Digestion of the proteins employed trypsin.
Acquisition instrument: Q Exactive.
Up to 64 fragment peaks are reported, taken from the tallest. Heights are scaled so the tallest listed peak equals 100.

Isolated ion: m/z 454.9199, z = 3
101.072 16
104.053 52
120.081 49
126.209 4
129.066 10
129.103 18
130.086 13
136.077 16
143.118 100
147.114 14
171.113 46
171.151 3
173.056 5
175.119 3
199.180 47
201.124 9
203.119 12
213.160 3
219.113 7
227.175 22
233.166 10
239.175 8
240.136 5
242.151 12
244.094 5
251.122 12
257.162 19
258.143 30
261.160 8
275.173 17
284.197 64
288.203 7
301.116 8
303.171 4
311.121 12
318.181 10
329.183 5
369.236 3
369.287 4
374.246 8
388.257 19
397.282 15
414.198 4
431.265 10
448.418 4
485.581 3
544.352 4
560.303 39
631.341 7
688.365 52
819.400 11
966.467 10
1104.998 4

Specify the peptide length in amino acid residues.
13 residues in total.

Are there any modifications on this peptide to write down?
Negative.

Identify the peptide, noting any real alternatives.
AVLIFMGAGDIQK
Est. probability: 0.99
Close rivals: -

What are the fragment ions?
Imm-Q 101.07
Imm-M 104.05
Imm-F 120.08
internal-GA 129.07
y(1)-H2O 129.10
y(1)-NH3 130.09
a(2) 143.12
y(1) 147.11
b(2) 171.11
internal-GD 173.06
internal-LI-CO 199.18
internal-VL 213.16
internal-LI 227.18
internal-IF-CO 233.17
internal-IQ 242.15
internal-AGD 244.09
y(2)-H2O 257.16
y(2)-NH3 258.14
internal-IF 261.16
y(2) 275.17
b(3) 284.20
internal-GAGD 301.12
a(4) 369.29
internal-LIF 374.25
y(3) 388.26
b(4) 397.28
internal-GDIQ 414.20
b(5) 544.35
y(5) 560.30
y(6) 631.34
y(7) 688.37
y(8) 819.40
y(9) 966.47

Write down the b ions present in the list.
b2, b3, b4 and b5.

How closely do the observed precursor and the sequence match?
Theory gives m/z 454.9198; the error is then +0.1 ppm.